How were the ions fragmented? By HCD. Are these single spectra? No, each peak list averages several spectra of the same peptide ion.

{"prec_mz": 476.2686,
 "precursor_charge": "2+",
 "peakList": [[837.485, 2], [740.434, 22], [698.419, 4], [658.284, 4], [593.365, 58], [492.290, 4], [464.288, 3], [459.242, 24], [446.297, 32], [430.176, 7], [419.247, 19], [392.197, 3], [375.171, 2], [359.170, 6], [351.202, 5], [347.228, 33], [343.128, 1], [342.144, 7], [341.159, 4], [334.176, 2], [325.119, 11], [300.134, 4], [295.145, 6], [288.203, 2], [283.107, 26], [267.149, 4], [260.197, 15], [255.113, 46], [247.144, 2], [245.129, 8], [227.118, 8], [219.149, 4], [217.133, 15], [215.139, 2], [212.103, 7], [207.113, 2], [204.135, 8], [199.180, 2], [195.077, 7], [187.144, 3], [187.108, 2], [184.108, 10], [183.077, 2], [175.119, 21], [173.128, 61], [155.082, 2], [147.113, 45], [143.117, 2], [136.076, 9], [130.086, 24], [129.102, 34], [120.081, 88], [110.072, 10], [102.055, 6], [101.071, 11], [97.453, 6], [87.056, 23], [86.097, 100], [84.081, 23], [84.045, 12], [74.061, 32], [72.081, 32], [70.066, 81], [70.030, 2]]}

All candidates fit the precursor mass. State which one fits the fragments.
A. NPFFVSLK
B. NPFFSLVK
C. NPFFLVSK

Candidate A.

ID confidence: 99%
What each peak is:
86.097 imm L/I
120.081 imm F
70.066 imm P
593.365 y5
147.113 y1
129.102 y1-18
347.228 y3
446.297 y4
72.081 imm V
130.086 y1-17
84.081 imm K-17
87.056 a1
740.434 y6
419.247 y7^2
217.133 int. PF-28
260.197 y2
184.108 a2
245.129 int. PF
195.077 b2-17
342.144 b3-17
212.103 b2
359.170 b3
295.145 int. FF
267.149 int. FF-28
341.159 b3-18
219.149 int. FV-28
392.197 int. PFF
215.139 y4-17^2
334.176 int. FVS
247.144 int. FV
837.485 y7
187.108 int. VS